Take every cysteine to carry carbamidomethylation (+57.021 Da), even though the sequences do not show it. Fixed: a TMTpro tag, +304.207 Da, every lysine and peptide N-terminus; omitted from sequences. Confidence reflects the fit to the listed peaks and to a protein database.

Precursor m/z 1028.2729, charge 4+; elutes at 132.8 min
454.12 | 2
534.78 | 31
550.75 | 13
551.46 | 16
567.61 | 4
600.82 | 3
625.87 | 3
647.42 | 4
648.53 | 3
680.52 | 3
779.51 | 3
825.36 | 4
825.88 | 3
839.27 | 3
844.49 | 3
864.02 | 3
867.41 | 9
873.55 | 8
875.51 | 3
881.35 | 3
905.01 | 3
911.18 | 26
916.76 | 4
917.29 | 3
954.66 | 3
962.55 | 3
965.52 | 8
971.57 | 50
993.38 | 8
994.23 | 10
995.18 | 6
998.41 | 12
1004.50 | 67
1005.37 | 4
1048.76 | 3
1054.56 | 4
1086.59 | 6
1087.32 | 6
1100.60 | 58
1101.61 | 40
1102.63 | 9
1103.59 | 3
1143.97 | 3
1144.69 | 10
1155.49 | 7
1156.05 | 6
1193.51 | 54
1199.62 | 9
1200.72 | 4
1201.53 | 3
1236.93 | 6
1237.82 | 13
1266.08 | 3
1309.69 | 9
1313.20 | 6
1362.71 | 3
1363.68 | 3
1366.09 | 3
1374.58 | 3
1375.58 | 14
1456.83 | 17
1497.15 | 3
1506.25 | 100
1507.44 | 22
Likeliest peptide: LVYVCDPVMGDKWN[Deamidated]GEGSMYVPQDLLPVYR
Match confidence: very likely
Chemical formula: C174[13C]14H287N39[15N]4O53S3; Precursor error: +0.7 ppm; Matched intensity: 20%; Cleavages seen: 9 of 29; Measured neutral mass: 4109.062 Da; Order taken from the database: L1-Y3, C5-D6, P7-W13, N14-M19, P22-Q23, D24-L25, L26-R30
Annotation: 550.75 (y9++), 647.42 (y5+), 680.52 (b3+), 779.51 (b4+), 875.51 (y7+), 1054.56 (b6+), 1086.59 (b13++), 1100.60 (y9+), 1101.61 (y9+ isotope), 1199.62 (y10+), 1200.72 (y10+ isotope), 1362.71 (y11+), 1374.58 (b19++)

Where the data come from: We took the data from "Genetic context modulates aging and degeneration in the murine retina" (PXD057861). Species sampled: Mus musculus. Protease: trypsin. Instrument used: Orbitrap Eclipse. Fragmentation used: CID. The fragment scans are low resolution (about ±0.5 m/z).